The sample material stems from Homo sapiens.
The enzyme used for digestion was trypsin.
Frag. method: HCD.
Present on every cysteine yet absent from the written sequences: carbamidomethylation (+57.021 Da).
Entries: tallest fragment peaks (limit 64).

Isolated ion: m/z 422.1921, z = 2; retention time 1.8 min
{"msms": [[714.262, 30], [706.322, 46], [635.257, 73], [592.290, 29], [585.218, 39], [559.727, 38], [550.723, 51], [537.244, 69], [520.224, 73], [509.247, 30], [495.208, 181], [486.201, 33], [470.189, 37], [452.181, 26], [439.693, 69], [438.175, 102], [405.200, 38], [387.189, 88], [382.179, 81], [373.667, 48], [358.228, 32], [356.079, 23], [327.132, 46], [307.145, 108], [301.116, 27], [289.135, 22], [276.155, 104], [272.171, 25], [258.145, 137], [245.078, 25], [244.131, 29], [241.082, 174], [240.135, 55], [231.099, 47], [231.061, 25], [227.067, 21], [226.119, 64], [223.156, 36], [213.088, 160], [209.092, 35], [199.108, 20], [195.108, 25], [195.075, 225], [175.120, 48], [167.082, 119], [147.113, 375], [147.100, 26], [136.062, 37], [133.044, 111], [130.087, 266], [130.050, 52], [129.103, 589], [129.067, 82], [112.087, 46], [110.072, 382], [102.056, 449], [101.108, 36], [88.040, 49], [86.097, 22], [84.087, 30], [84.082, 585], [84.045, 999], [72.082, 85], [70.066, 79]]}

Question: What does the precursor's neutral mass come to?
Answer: (m/z − 1.00728) × 2 = 842.370 Da.

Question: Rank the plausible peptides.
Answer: {"HGNEVCK": "fairly high, 95%"}

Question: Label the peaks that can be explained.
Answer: 72.082 is immonium V; 84.045 is immonium E-H2O; 84.082 is immonium K-NH3; 101.108 is immonium K; 102.056 is immonium E; 110.072 is immonium H; 129.103 is y1-H2O; 130.087 is y1-NH3; 133.044 is immonium C(cam); 147.113 is y1; 289.135 is y2-H2O; 301.116 is int(GNE); 307.145 is y2; 438.175 is b4; 509.247 is a5; 537.244 is b5; 706.322 is y6